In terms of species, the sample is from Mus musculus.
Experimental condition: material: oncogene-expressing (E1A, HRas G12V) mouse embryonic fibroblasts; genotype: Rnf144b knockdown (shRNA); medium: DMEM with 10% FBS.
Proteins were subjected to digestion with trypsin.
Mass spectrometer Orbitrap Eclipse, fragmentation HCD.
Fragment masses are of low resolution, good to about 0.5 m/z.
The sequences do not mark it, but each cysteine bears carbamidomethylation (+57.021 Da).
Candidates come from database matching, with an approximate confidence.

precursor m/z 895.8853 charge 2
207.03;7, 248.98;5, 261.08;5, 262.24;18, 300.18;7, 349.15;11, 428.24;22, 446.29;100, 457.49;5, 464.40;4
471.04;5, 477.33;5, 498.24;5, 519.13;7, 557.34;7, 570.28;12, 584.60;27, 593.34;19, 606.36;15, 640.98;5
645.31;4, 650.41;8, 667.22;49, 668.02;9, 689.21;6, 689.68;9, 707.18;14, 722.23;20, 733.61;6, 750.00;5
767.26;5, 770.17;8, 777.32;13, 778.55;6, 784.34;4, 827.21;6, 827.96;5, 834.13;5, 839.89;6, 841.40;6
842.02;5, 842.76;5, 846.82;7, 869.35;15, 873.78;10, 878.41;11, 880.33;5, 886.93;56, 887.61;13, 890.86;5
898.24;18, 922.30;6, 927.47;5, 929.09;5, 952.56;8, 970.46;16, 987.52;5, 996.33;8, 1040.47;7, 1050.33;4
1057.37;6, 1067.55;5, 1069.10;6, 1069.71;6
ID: AYSRDEFTNTCPSDK - 0.99
Theoretical neutral mass: 1789.7577 Da | Mass error: -0.9 ppm | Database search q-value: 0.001 | Source protein: Chloride intracellular channel protein 4 (Clic4, Q9QYB1) | Organism: Mus musculus | Measured neutral mass: 1789.756 Da | Specificity: one end was not made by the enzyme | Order not fixed by the main ion series: A1-D5, D14-K15
Fragment matches: 446.29 is y4, 886.93 is parent-18^2, 428.24 is y4-18, 722.23 is b6, 593.34 is b5, 262.24 is y2, 970.46 is b8, 869.35 is b7, 606.36 is y5, 707.18 is y6, 349.15 is y3, 952.56 is b8-18, 207.03 is a2, 922.30 is y8, 841.40 is a7, 1067.55 is b9-17